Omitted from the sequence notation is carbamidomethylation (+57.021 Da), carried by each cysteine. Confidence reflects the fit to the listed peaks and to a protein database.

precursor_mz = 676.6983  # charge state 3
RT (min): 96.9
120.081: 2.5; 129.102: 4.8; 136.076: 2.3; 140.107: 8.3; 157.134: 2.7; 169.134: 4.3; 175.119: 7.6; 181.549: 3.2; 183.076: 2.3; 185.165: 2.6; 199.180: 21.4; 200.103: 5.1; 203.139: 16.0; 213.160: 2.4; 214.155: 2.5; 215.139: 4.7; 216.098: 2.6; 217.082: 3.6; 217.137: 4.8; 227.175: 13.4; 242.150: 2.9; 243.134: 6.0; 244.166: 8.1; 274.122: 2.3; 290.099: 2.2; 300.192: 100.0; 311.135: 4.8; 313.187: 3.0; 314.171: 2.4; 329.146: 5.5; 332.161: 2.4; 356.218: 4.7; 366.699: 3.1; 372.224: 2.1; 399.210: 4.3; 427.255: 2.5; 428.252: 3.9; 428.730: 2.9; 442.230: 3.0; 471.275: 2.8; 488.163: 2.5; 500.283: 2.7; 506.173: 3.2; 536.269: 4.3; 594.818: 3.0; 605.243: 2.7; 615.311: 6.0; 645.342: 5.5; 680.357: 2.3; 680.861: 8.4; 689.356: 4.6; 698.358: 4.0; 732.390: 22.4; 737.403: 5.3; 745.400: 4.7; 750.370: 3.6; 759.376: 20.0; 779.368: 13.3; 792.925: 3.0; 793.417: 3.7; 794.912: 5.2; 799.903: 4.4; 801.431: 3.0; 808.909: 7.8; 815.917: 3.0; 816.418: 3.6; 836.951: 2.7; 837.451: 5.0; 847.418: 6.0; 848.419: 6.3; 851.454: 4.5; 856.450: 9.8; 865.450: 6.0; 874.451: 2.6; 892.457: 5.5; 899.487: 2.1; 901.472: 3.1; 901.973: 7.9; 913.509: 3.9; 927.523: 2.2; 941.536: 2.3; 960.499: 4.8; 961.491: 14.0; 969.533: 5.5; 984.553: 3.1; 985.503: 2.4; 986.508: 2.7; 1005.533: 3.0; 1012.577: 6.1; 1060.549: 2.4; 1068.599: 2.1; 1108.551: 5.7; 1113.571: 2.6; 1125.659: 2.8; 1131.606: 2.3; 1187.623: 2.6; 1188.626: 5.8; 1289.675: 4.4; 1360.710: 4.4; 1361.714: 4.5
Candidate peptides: no peptide assigned

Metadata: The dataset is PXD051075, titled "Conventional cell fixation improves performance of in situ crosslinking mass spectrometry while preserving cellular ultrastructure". The study covers Escherichia coli and Homo sapiens. Sample details: strain: A549; material: cells; treatment: no fixation; dose: 1 mM labeling reagent; time: 30 min labeling; medium: Ham's F-12K with 10% FBS. Peptides were produced with trypsin as the protease. Note that the data were acquired on Orbitrap Eclipse with HCD fragmentation.